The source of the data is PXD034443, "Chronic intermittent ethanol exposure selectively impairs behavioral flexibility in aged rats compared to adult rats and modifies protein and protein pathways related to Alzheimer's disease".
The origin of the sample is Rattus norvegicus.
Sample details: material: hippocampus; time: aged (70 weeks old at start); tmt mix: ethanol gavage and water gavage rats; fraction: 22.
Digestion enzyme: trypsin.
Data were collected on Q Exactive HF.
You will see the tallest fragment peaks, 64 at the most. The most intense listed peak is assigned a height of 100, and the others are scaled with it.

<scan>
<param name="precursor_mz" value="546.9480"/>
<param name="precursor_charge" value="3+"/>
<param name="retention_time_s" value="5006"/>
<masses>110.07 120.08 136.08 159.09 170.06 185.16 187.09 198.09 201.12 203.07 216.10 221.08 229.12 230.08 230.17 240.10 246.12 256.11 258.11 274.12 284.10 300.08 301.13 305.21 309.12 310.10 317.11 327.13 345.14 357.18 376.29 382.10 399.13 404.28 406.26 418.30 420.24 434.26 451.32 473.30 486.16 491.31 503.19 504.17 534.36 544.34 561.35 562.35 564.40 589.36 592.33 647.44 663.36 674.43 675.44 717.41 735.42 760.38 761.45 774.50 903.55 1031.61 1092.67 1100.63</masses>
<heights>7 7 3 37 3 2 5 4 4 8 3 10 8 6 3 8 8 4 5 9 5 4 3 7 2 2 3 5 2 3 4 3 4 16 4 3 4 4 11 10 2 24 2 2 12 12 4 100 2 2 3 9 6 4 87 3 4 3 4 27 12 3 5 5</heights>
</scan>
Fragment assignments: y(2) +DS at 221.08, b(1) +[TMTpro]-V at 404.28, b(2) +S at 491.31, b(3) +A at 562.35, b(4) +I at 675.44, b(5) +V at 774.50, b(6) +E at 903.55, b(7) +Q at 1031.61, y(2)-H2O at 203.07, y(3)-H2O at 317.11, y(4)-H2O at 503.19, y(4)-NH3 at 504.17, b(2)-H2O at 473.30, b(3)-H2O at 544.34, b(8)-H2O at 1100.63, a(1) at 376.29, a(3) at 534.36, a(4) at 647.44, internal QS-H2O at 198.09, internal VE-CO at 201.12, internal QS at 216.10, internal VE at 229.12, internal ND at 230.08, internal EQ-H2O at 240.10, internal SW-CO at 246.12, internal SW-H2O at 256.11, internal EQ at 258.11, internal SW at 274.12, internal WN at 301.13, internal EQS-H2O at 327.13, internal EQS at 345.14, internal VEQ at 357.18, W immonium at 159.09, cleaved tag at 305.21
Best match: [TMTpro]-VSAIVEQSWNDS 99%
Modified residues: a TMTpro tag on the N-terminus
Formula: C65[13C]7H112N16[15N]2O25
Monoisotopic mass: 1637.8222 Da
Matched intensity: 80%
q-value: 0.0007
Protein's organism: Rattus norvegicus
Observed mass: 1637.822 Da
Order not fixed by the main ion series: S8-N10, D11-S12